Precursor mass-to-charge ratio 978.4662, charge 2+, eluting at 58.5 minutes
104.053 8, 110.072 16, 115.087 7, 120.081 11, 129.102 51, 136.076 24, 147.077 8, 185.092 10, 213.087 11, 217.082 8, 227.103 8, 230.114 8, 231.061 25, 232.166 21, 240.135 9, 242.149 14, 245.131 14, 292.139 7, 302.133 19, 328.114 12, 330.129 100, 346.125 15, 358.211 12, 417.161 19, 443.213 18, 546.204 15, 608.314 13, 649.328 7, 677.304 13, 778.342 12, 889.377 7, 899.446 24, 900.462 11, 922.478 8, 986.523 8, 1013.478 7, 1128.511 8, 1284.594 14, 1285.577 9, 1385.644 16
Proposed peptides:
* DDVIQTGVDNPGHPFIMT	very high
Chemical formula: C85H130N22O29S; Precursor error: +4.3 ppm; Matched intensity: 53%; Cleavages seen: 9 of 17; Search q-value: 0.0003; Neutral mass: 1954.918 Da; Residues the ladder does not order: G7-V8, P11-H13, P14-T18
Marked peaks:
104.053  imm. M
110.072  imm. H
120.081  imm. F
230.114  internal QT
231.061  b2
242.149  internal IQ
245.131  internal PF
292.139  internal PGH
302.133  a3
330.129  b3
358.211  internal PFI
443.213  b4
608.314  y5
899.446  y8
1013.478  y9
1128.511  y10
1284.594  y12
1385.644  y13

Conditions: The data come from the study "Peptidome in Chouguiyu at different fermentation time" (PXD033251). Material from Siniperca chuatsi was analysed. Recorded for this sample: material: fermented fish (Chouguiyu); treatment: spontaneous fermentation; time: 8 days fermentation; extract: peptide extract (0.01 M HCl, ethanol deproteinised). Sample preparation did not include digestion with a protease. Spectra were acquired by HCD fragmentation; the instrument was Q Exactive HF.